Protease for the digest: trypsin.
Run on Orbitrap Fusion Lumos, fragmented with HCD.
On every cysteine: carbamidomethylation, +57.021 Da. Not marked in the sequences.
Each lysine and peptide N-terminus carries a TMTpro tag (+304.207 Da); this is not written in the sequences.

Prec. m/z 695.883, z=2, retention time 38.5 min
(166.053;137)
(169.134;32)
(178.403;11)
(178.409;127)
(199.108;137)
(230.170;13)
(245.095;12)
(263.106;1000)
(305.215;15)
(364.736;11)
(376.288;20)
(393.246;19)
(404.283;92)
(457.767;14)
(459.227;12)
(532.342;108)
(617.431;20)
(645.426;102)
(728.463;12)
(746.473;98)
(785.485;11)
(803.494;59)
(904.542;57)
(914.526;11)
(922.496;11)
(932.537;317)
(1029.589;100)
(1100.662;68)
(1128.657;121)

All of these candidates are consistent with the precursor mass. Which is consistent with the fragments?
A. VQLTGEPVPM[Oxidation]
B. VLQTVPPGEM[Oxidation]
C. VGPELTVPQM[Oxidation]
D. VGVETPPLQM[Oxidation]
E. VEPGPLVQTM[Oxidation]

A

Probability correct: 99%
Assigned peaks:
| m/z | ion |
|---|---|
| 166.053 | y1 |
| 199.108 | y2-CH4SO |
| 245.095 | y2-H2O |
| 263.106 | y2 |
| 305.215 | tag ion |
| 376.288 | a1 |
| 404.283 | b1 |
| 459.227 | y4 |
| 532.342 | b2 |
| 617.431 | a3 |
| 645.426 | b3 |
| 728.463 | b4-H2O |
| 746.473 | b4 |
| 785.485 | b5-H2O |
| 803.494 | b5 |
| 904.542 | a6 |
| 914.526 | b6-H2O |
| 932.537 | b6 |
| 1029.589 | b7 |
| 1100.662 | a8 |
| 1128.657 | b8 |